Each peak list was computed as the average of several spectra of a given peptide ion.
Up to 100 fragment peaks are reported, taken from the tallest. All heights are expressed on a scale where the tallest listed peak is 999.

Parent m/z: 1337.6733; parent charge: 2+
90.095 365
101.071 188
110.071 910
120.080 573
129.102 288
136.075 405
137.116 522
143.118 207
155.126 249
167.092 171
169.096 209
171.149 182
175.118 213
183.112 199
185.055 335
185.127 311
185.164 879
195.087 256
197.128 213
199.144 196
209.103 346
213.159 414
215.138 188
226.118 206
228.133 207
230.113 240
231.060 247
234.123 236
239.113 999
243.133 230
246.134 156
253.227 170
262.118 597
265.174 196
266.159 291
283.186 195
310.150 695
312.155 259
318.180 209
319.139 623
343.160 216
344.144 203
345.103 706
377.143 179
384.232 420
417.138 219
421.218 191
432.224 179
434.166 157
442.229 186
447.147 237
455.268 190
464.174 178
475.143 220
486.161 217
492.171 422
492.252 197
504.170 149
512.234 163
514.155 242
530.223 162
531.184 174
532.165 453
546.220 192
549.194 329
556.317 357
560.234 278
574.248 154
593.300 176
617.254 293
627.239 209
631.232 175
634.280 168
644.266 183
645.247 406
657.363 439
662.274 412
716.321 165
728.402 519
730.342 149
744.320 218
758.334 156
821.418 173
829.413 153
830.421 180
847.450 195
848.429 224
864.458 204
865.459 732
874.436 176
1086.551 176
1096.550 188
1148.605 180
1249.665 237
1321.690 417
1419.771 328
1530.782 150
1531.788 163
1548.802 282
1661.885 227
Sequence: VINDNFGIIEGLM(ox)T(ac)TVHATTATQK(ac)
Match confidence: weak
Peak annotations:
| m/z | ion |
|---|---|
| 213.159 | b2 |
| 442.229 | b4 |
| 185.164 | a2 |
| 101.071 | immonium Q |
| 110.071 | immonium H |
| 120.080 | immonium F |
| 143.118 | immonium K(ac) |

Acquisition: Source organism: Escherichia coli. Ions fragmented via HCD.